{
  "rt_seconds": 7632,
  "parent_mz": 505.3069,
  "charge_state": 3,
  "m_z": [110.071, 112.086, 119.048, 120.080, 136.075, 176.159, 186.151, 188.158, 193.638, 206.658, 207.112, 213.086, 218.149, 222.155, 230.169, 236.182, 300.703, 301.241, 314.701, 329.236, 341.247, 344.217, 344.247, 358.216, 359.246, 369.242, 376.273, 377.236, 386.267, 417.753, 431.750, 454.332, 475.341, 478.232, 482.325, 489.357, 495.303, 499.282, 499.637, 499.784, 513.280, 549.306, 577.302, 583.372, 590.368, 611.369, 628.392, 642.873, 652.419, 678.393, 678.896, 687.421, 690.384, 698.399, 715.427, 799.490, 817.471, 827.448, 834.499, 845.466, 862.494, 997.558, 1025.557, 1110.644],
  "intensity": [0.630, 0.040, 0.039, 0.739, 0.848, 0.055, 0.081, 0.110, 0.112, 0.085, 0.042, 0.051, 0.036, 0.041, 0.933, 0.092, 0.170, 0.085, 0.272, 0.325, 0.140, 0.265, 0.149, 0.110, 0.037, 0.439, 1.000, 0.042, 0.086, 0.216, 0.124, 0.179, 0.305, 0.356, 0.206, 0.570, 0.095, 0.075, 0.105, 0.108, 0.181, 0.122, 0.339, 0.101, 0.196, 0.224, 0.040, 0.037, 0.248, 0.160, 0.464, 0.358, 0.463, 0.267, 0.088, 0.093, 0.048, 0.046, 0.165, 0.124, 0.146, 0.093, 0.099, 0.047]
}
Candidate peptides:
1) (+229.16)-RLESFYIK(+229.16), probability 99%
Chemical formula: C66[13C]8H118N14[15N]2O17 | Precursor mass error: -5.4 ppm | Intensity explained: 51% | Precursor neutral mass: 1512.899 Da | Stretches of unproven order: L2-E3
Fragment annotation:
- 112.086: imm(R-NH3)
- 120.080: imm(F)
- 136.075: imm(Y)
- 193.638: b1++
- 230.169: whole tag
- 314.701: b3++
- 358.216: b4++
- 359.246: y1-NH3
- 376.273: y1
- 386.267: b1
- 431.750: b5++
- 482.325: b2-NH3
- 489.357: y2
- 499.282: y6-H2O++
- 513.280: b6++
- 611.369: b3-NH3
- 628.392: b3
- 652.419: y3
- 698.399: b4-NH3
- 715.427: b4
- 799.490: y4
- 834.499: a5
- 845.466: b5-NH3
- 862.494: b5
- 997.558: y6-H2O
- 1025.557: b6

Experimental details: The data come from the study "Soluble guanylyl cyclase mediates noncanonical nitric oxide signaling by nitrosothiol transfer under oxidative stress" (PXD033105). Organisms in this study: Mus musculus and Rattus norvegicus. Cleavage enzyme: trypsin. Instrument of acquisition: Q Exactive HF.